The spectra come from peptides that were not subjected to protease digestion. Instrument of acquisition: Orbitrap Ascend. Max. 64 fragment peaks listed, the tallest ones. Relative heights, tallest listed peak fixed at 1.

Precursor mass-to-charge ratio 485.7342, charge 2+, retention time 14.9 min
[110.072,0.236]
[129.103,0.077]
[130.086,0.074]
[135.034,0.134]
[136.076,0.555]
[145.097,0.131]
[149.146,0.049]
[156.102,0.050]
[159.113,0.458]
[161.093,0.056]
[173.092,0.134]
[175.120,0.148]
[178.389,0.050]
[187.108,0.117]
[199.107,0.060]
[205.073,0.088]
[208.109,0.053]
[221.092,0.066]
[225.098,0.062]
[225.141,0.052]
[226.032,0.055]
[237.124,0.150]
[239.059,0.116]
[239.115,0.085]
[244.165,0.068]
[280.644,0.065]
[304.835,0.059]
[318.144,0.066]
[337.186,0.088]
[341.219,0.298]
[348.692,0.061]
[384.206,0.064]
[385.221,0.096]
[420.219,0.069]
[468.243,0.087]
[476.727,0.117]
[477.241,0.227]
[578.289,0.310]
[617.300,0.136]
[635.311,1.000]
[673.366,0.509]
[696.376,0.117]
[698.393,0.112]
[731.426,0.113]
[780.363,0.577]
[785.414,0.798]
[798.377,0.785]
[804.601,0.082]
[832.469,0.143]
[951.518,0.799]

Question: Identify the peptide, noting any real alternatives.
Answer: ATYGTGSASR [99%]

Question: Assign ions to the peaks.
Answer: immonium Y (136.076) | a2 (145.097) | b2 (173.092) | y1 (175.120) | internal-YG (221.092) | y6-H2O^2 (280.644) | b3-H2O (318.144) | y4 (420.219) | precursor-H2O^2 (476.727) | y5 (477.241) | y6 (578.289) | y7-H2O (617.300) | y7 (635.311) | y8-H2O (780.363) | y8 (798.377)

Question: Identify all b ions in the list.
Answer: b2.

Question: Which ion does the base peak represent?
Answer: m/z 635.311 is due to y7, that is, the last 7 residues (GTGSASR), charge 1+.